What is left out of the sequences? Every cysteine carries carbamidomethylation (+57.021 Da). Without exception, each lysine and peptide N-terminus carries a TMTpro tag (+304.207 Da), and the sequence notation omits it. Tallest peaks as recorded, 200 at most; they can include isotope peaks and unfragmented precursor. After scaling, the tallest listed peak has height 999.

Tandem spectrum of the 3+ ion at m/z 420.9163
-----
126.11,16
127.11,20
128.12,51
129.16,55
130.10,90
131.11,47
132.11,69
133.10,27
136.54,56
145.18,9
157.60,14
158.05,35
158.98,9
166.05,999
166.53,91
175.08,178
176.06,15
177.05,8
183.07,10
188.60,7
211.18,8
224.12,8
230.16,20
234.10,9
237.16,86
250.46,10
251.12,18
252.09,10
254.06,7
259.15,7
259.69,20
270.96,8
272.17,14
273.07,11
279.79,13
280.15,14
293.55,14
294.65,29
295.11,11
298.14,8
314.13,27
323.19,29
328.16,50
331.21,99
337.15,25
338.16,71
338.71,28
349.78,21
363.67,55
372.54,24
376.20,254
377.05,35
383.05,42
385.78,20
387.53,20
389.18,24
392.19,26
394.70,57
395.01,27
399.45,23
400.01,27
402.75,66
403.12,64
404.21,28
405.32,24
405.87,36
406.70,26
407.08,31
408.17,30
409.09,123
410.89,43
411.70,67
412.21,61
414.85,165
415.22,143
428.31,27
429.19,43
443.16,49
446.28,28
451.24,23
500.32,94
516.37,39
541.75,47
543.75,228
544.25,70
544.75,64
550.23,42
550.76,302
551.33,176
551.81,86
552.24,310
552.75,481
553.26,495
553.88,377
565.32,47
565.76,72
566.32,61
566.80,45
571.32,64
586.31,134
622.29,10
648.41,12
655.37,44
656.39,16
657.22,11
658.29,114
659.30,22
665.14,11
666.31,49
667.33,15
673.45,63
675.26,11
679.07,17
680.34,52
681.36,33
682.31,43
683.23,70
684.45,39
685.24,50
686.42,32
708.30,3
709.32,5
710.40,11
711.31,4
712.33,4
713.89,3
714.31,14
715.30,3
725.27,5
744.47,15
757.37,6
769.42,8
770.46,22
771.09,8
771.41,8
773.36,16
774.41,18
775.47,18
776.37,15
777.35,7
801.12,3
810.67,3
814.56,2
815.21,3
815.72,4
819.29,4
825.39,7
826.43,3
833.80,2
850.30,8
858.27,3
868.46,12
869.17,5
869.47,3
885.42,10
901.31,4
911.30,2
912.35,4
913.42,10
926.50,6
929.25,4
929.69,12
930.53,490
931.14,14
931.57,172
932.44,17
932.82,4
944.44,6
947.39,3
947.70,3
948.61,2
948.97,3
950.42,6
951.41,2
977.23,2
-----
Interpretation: APLSAADRR (very high, 99%)
Modifications: only the fixed ones
Chemical formula: C47[13C]7H94N16[15N]2O16
Monoisotopic mass: 1259.7271 Da
Bond coverage: 7 of 8
Species: Streptomyces formicae
Stretches of unproven order: none
Marked peaks: 175.08 [y1] | 331.21 [y2] | 166.05 [y2^2+] | 446.28 [y3] | 294.65 [y5^2+] | 338.16 [y6^2+] | 394.70 [y7^2+] | 376.20 [b1] | 237.16 [b2^2+] | 586.31 [b3] | 673.45 [b4] | 930.53 [b7] | 543.75 [b8^2+] | 158.05 [y1-NH3] | 314.13 [y2-NH3] | 429.19 [y3-NH3] | 500.32 [y4-NH3] | 658.29 [y6-NH3] | 414.85 [parent-H2O^3+] | 377.05 [b1 iso1] | 659.30 [y6-NH3 iso1]

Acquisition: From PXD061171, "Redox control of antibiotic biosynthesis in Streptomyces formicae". The sample under study is from Streptomyces formicae. Protease used: trypsin. Note that the data were acquired on Orbitrap Eclipse with CID fragmentation. Low-resolution MS/MS; allow 0.5 m/z on fragment masses.